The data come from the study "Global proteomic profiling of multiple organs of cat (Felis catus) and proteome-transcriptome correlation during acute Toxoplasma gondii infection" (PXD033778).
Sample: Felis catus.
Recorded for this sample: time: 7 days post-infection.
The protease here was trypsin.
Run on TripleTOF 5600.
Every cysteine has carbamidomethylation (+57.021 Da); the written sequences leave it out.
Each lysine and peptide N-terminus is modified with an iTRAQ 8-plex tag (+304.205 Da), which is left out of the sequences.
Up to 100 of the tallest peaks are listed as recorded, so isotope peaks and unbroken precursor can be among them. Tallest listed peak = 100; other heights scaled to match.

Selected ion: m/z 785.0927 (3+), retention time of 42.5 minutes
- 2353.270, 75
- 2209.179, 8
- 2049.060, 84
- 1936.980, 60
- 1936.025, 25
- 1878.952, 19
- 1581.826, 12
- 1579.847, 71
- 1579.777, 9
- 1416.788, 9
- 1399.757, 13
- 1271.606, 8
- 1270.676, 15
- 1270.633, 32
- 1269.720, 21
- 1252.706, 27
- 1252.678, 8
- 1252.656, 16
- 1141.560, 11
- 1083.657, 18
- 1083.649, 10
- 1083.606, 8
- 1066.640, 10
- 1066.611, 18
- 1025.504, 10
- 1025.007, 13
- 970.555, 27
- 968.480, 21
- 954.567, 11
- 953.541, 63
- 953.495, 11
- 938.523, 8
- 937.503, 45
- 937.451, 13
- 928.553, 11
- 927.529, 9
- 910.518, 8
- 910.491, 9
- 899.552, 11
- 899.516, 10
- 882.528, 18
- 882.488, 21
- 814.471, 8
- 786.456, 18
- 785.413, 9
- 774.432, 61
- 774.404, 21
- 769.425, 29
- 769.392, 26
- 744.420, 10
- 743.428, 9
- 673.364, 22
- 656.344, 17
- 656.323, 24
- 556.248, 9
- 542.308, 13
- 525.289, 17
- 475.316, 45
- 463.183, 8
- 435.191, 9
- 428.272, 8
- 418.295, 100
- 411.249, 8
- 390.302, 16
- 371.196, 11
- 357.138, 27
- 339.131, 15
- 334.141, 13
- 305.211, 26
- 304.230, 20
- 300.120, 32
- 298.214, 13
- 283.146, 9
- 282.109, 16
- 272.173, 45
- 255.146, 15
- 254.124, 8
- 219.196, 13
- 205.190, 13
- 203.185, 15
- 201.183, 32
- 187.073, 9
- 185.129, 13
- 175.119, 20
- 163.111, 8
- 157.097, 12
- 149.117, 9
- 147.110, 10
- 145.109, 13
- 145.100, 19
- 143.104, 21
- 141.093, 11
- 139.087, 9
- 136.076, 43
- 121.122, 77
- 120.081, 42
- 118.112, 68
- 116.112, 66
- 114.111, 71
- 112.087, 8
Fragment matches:
- 175.119: y1 +R
- 272.173: y2 +P
- 428.272: y3 +R
- 542.308: y4 +N
- 673.364: y5 +M
- 899.516: y7 +LL
- 970.555: y8 +A
- 1083.649: y9 +I
- 1269.720: y11 +GE
- 1416.788: y12 +F
- 1579.847: y13 +Y
- 1878.952: y16 +PSD
- 968.480: y17++ +G
- 418.295: b1 +L
- 475.316: b2 +G
- 774.432: b5 +PSD
- 937.503: b6 +Y
- 1270.633: b9 +FGE
- 255.146: y2-NH3
- 411.249: y3-NH3
- 525.289: y4-NH3
- 656.323: y5-NH3
- 769.425: y6-NH3
- 882.488: y7-NH3
- 953.541: y8-NH3
- 1066.611: y9-NH3
- 1252.678: y11-NH3
- 1399.757: y12-NH3
- 390.302: a1
- 2353.270: prec
- 185.129: internal-IA
- 187.073: internal-GE
- 282.109: internal-PSD-H2O
- 298.214: internal-IAL
- 300.120: internal-PSD
- 334.141: internal-FGE
- 357.138: internal-GPSD
- 371.196: internal-GEIA
- 463.183: internal-PSDY
- 112.087: imm. R-NH3
- 136.076: imm. Y
- 305.211: whole tag
- 114.111: tag reporter
- 116.112: tag reporter
- 118.112: tag reporter
- 121.122: tag reporter
Sequence: LGPSDYFGEIALLMNRPR (high, 99%)
Mods: only the fixed ones | Elemental formula: C99[13C]7H169N28[15N]O29S | Error: -0.2 ppm | Explained intensity: 62% | Bond coverage: 13 of 17 | Neutral mass: 2352.256 Da | Order taken from the database: P3-D5, G8-E9